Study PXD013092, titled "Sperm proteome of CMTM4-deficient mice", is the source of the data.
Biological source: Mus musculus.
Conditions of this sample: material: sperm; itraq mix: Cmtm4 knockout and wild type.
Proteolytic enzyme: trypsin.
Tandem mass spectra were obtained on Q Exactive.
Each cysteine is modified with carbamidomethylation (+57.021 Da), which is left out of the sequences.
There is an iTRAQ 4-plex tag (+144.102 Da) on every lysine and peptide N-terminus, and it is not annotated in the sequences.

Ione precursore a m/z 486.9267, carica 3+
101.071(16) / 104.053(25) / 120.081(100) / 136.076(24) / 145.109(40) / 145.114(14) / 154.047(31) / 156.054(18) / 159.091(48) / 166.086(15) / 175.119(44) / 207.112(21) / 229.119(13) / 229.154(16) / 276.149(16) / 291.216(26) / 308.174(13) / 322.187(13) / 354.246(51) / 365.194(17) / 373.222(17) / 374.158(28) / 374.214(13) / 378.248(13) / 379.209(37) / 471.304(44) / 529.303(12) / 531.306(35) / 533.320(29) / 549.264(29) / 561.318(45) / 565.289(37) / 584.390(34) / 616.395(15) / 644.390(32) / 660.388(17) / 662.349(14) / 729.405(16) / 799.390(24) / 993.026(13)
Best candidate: YGPVVSFWFGR
Estimated confidence: 99%
Calculated mass: 1457.7578 Da
Precursor error: +0.4 ppm
Bonds covered: 7 of 10
Measured neutral mass: 1457.758 Da
Residues whose order the peaks leave open: P3-V4, S6-F7, F9-G10
Peak labels: 175.12 is y(1); 379.21 is y(3); 565.29 is y(4); 799.39 is y(6); 308.17 is b(1); 365.19 is b(2); 561.32 is b(4); 660.39 is b(5); 729.41 is b(6)-H2O; 533.32 is a(4); 120.08 is imm. F; 136.08 is imm. Y; 159.09 is imm. W; 145.11 is whole tag